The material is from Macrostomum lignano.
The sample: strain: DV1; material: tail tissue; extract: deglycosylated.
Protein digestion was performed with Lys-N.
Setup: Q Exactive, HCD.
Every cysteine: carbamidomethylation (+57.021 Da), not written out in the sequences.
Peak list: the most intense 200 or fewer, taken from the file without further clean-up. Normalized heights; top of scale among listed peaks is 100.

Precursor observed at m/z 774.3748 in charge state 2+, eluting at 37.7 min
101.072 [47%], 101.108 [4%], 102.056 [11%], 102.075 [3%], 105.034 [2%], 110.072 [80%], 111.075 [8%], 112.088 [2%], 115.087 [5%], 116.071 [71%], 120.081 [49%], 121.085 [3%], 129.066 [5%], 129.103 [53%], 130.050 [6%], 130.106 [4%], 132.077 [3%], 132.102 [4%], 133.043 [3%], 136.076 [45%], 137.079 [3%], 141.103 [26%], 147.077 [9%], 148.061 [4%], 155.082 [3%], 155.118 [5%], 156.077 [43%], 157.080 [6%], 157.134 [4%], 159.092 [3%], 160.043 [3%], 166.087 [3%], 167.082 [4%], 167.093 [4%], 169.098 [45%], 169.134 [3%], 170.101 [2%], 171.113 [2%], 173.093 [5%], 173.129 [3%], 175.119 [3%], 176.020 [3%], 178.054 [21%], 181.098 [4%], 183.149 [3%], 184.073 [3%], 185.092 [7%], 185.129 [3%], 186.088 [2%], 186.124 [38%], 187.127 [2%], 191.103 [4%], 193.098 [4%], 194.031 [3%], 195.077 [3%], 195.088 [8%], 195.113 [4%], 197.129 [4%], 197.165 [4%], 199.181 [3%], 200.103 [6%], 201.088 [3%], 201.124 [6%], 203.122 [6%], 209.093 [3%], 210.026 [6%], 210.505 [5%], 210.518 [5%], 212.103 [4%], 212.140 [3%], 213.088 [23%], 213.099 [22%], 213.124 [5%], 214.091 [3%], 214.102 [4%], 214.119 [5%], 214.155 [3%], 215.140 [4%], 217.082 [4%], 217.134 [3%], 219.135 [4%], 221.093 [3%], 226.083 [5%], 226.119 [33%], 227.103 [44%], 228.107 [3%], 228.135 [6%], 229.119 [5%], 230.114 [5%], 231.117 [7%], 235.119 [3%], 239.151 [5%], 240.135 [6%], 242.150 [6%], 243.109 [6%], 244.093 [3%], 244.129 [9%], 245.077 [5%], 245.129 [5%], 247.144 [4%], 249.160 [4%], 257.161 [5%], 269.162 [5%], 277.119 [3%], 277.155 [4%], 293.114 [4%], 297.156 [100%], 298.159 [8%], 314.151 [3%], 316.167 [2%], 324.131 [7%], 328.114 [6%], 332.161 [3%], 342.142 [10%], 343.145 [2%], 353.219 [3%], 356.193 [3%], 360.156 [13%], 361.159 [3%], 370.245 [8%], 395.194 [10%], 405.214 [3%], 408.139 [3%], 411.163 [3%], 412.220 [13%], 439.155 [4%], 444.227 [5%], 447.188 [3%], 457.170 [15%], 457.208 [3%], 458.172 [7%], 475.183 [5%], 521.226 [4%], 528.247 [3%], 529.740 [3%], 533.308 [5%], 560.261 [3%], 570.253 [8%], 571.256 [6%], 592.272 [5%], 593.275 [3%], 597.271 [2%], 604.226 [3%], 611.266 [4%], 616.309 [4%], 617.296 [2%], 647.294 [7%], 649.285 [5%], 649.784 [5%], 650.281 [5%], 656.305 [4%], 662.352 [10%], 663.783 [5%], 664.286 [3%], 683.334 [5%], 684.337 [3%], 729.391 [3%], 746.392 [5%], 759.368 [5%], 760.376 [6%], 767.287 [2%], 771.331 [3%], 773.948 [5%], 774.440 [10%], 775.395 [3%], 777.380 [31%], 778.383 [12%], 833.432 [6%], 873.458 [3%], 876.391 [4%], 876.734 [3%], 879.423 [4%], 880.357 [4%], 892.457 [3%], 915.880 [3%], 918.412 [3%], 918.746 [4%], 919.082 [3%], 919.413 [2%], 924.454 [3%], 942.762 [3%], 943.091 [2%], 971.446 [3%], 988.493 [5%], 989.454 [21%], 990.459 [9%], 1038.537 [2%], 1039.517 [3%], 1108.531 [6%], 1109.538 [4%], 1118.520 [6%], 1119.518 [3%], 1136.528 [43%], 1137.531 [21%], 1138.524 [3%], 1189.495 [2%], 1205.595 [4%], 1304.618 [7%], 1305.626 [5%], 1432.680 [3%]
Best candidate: KQLYEDPDFPAQP, very strong, 99%
Chemical formula: C71H102N16O23
Error: +3.0 ppm
Intensity explained: 44%
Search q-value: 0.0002
Measured neutral mass: 1546.735 Da
Explained peaks: 116.07: y1, 244.13: y2, 412.22: y4, 257.16: b2, 370.25: b3, 533.31: b4, 662.35: b5, 777.38: b6, 989.45: b8, 1136.53: b9, 617.30: b10++, 1304.62: b11, 1432.68: b12, 226.12: y2-H2O, 227.10: y2-NH3, 297.16: y3-H2O, 395.19: y4-NH3, 656.31: y6-H2O, 239.15: b2-H2O, 240.14: b2-NH3, 353.22: b3-NH3, 759.37: b6-H2O, 971.45: b8-H2O, 1118.52: b9-H2O, 101.11: a1, 1108.53: a9, 316.17: internal FPA, 328.11: internal DPD, 360.16: internal PDF, 405.21: internal QLY, 408.14: internal YED, 444.23: internal FPAQ, 457.21: internal PDFP, 475.18: internal DPDF, 521.23: internal LYED, 528.25: internal PDFPA, 101.07: imm Q, 102.06: imm E, 120.08: imm F, 136.08: imm Y, 102.08: imm Q M+1, 121.09: imm F M+1, 137.08: imm Y M+1, 228.11: y2-NH3 M+1, 298.16: y3-H2O M+1, 361.16: internal PDF M+1, 778.38: b6 M+1, 990.46: b8 M+1, 1109.54: a9 M+1, 1119.52: b9-H2O M+1, 1137.53: b9 M+1, 1305.63: b11 M+1